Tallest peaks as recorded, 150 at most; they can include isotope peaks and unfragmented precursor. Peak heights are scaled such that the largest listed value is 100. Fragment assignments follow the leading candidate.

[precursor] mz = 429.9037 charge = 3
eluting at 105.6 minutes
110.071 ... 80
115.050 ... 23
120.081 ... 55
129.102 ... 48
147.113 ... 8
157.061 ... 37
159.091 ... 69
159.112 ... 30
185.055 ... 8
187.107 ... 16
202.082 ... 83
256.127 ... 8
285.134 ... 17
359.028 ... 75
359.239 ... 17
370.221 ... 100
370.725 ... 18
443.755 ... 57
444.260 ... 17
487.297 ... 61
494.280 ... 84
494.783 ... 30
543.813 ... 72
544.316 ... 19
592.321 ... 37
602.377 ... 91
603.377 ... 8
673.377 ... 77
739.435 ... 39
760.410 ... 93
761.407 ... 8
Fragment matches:
y(5)++ 370.221
y(4) 602.377
y(7)++ 494.280
b(2) 202.082
imm H 110.071
y(8)++ 543.813
imm W 159.091
y(6)++ 443.755
imm F 120.081
y(1)-H2O 129.102
y(5) 739.435
y(9)-NH3++ 592.321
y(7)++ M+1 494.783
y(8)++ M+1 544.316
y(5)++ M+1 370.725
y(6)++ M+1 444.260
internal-FH 285.134
y(1) 147.113
b(2)-NH3 185.055
y(4) M+1 603.377
Proposed peptide: SNVTFHWLRK (firm)
Modified residues: none
Chemical formula: C60H90N18O14
Monoisotopic mass: 1286.6884 Da
Error: +0.7 ppm
Bonds covered: 6 of 9
Source protein: S-ureidoglycine aminohydrolase (allE, Q88H35)
Taxon: Pseudomonas putida
Order not fixed by the main ion series: S1-N2, W7-R9
Probable co-eluting peptide: VSWQIAR (2+), giving b(2) 187.107, y(3) 359.239, y(4) 487.297, y(5) 673.377, y(6) 760.410

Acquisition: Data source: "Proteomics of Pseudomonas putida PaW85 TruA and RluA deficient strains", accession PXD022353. Biological source: Pseudomonas putida KT2440. Sample conditions: strain: PaW85 (KT2440 isogenic); material: whole cells; genotype: truA deletion; medium: M9 glucose + casamino acids; time: mid-log phase. The digesting enzyme was trypsin. Spectra from LTQ Orbitrap XL.